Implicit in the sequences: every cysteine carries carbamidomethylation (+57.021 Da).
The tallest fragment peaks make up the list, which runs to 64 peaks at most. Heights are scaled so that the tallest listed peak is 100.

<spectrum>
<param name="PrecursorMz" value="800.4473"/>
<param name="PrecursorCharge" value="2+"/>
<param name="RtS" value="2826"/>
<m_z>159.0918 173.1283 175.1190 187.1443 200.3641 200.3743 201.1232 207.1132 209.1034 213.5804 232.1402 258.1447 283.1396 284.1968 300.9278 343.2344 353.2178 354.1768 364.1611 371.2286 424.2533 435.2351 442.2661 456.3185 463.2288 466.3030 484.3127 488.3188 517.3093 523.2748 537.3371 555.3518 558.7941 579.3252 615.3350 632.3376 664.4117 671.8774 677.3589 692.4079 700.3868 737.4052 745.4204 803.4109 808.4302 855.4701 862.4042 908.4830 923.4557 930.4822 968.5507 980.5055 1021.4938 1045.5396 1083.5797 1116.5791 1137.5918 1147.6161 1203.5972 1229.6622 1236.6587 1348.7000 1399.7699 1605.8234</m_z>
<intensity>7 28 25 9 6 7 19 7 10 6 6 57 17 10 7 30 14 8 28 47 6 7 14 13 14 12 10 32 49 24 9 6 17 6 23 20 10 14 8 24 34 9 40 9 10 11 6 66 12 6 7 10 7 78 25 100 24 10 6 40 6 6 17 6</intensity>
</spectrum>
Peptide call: SIGLIAHYLDQK[+86.0368]R (prob. 90%)
Mass error: +1.3 ppm
Ions assigned: y1 175.1190; y3 517.3093; y4 632.3376; y5 745.4204; y6 908.4830; y7 1045.5396; y7^2 523.2748; y8 1116.5791; y8^2 558.7941; y9 1229.6622; y9^2 615.3350; y10^2 671.8774; y11 1399.7699; y11^2 700.3868; b2 201.1232; b3 258.1447; b4 371.2286; b5 484.3127; b6 555.3518; b7 692.4079; b8 855.4701; b9 968.5507; b10 1083.5797; b4-H2O 353.2178; b5-H2O 466.3030; b6-H2O 537.3371; a2 173.1283; a4 343.2344; a5 456.3185; a7 664.4117; int(AH) 209.1034; int(IGL) 284.1968

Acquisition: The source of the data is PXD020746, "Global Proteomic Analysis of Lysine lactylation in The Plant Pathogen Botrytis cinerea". The proteins had been digested by trypsin. Acquisition: HCD on Q Exactive HF.